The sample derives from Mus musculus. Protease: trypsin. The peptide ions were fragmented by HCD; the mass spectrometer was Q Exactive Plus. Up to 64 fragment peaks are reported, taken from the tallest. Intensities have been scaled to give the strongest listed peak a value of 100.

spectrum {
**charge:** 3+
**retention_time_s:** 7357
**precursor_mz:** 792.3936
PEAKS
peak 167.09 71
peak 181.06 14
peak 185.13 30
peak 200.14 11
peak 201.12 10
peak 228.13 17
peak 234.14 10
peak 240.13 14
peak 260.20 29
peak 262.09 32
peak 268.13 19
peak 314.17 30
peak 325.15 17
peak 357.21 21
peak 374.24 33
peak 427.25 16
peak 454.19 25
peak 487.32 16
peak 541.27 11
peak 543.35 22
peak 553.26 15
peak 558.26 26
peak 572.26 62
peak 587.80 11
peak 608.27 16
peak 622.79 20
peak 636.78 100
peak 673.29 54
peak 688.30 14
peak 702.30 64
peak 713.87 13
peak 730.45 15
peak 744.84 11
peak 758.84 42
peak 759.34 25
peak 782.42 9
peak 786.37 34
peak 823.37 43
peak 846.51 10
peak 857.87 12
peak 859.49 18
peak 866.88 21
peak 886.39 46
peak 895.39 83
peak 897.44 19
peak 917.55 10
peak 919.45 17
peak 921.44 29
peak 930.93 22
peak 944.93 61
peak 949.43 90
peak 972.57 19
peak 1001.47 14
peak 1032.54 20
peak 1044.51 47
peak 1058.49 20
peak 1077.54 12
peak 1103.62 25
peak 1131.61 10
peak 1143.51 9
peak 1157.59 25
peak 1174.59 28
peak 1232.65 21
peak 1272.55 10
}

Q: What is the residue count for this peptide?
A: Peptide length = 20 residues.

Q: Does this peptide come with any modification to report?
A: Affirmative: carbamidomethylation on H9.

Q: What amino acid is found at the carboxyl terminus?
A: The residue is lysine (K).

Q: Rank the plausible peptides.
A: TREGNDLYH[Carbamidomethyl]EMIESGVINLK 0.90

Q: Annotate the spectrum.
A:
y2: 260.20
y3: 374.24
y4: 487.32
y7: 730.45
y8: 859.49
y9: 972.57
y10: 1103.62
y11: 1232.65
y12 2+: 713.87
b5: 558.26
b6: 673.29
b7: 786.37
b8: 949.43
b9: 1143.51
b9 2+: 572.26
b10: 1272.55
b10 2+: 636.78
b11 2+: 702.30
b12 2+: 758.84
b13 2+: 823.37
b14 2+: 866.88
b15 2+: 895.39
b16 2+: 944.93
b17 2+: 1001.47
b18 2+: 1058.49
y3-NH3: 357.21
b14-H2O 2+: 857.87
b15-H2O 2+: 886.39
a8: 921.44
internal IN-CO: 200.14
internal IN: 228.13

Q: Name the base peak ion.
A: Identity of m/z 636.78: b10 2+ - the first 10 residues (TREGNDLYHE), charge 2+.

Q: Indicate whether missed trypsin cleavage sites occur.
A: 1 skipped, after R2.

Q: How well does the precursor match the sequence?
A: theoretical_mz=792.3935; error=+0.1 ppm.